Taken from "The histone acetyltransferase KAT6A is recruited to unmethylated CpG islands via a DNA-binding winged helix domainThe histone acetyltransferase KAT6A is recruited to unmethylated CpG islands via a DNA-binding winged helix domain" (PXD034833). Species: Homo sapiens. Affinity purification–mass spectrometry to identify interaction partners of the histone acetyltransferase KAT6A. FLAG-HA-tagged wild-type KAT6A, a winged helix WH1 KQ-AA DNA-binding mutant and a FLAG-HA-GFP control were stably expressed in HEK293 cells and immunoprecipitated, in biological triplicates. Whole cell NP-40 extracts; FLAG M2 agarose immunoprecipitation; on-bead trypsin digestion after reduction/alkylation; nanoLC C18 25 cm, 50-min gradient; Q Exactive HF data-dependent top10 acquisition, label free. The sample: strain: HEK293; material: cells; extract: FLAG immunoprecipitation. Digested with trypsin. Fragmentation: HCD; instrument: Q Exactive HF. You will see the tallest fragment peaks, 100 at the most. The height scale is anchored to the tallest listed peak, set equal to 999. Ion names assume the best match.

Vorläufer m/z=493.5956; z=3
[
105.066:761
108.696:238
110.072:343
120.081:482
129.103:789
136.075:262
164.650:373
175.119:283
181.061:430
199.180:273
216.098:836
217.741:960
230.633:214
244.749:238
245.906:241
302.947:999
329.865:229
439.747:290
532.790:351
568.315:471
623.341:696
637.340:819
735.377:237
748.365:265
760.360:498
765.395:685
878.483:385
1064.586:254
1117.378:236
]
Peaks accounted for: y1 +R = 175.119 | y5 = 637.340 | y6 +Q = 765.395 | y7 +L = 878.483 | y7++ = 439.747 | y9 +SV = 1064.586 | y10++ +A = 568.315 | b2 +SQ = 216.098 | y11-H2O++ = 623.341 | immonium Y = 136.075
Best match: SQQASVLQGYKNR
Estimated confidence: almost certain, 99%
Other possibilities: none
PTMs: none
Molecular formula: C62H103N21O21
Error: +0.8 ppm
Bonds covered: 7 of 12
Species: Homo sapiens
Neutral mass: 1477.765 Da